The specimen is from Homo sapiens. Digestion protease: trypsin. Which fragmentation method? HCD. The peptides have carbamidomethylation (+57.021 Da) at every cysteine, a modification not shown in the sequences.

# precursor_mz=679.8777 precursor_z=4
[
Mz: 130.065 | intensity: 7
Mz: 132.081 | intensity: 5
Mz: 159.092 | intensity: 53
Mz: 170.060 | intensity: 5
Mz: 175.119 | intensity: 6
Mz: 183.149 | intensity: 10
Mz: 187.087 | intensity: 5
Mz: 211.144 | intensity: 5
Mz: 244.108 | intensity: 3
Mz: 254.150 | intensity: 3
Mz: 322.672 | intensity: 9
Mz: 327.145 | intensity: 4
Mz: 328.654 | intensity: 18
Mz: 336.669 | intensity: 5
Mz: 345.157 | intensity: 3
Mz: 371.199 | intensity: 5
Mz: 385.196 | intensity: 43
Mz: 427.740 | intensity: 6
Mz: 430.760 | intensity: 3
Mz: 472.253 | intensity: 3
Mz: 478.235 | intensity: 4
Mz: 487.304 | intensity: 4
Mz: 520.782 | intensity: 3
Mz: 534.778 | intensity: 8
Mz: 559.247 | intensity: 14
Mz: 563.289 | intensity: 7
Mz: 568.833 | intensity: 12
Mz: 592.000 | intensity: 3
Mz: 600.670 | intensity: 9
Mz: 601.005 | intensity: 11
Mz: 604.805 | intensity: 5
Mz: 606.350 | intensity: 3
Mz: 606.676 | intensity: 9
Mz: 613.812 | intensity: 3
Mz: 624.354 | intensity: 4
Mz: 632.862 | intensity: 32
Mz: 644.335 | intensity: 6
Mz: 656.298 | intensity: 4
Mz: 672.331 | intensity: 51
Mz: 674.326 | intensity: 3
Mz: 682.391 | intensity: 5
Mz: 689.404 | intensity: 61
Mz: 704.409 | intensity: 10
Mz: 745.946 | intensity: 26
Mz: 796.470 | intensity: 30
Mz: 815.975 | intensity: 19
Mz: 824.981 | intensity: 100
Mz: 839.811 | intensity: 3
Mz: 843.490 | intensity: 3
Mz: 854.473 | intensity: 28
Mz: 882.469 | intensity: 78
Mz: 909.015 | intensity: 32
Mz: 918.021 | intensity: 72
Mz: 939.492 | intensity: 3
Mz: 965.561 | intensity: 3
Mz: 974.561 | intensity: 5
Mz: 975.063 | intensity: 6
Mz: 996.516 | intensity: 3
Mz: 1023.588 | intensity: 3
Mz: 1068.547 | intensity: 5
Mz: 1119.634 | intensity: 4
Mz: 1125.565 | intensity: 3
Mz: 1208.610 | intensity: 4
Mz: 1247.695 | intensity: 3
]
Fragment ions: 824.981 = y14(2+); 882.469 = b8; 918.021 = y15(2+); 689.404 = y11(2+); 159.092 = Imm-W; 672.331 = b6; 385.196 = b7(2+); 909.015 = y15-H2O(2+); 632.862 = y10(2+); 796.470 = y13(2+); 854.473 = a8; 745.946 = y12(2+); 815.975 = y14-H2O(2+); 559.247 = b5; 568.833 = y9(2+); 704.409 = y6; 183.149 = int(IP-CO); 534.778 = b9(2+); 563.289 = b10(2+); 975.063 = y16(2+) 13C; 644.335 = a6; 175.119 = y1; 1068.547 = b9; 682.391 = y17(3+); 336.669 = b6(2+); 974.561 = y16(2+); 211.144 = int(IP); 604.805 = b11-H2O(2+); 487.304 = y8(2+); 327.145 = int(WGT-H2O); 1208.610 = b11-H2O; 624.354 = y10-NH3(2+); 1119.634 = y9-NH3; 613.812 = b11(2+); 1125.565 = b10; 1247.695 = y10-NH3; 345.157 = int(WGT); 430.760 = y7(2+); 472.253 = int(SRDI); 244.108 = int(WG); 843.490 = y7-NH3; 965.561 = y16-H2O(2+)
Proposed peptide: AESRDIPIWGTLIQYIRPVFVSR, 99%
Chemical formula: C126H198N34O33 | Explained intensity: 86% | Cleavages seen: 14 of 22 | Species: Homo sapiens | Order taken from the database: A1-D5, P18-S22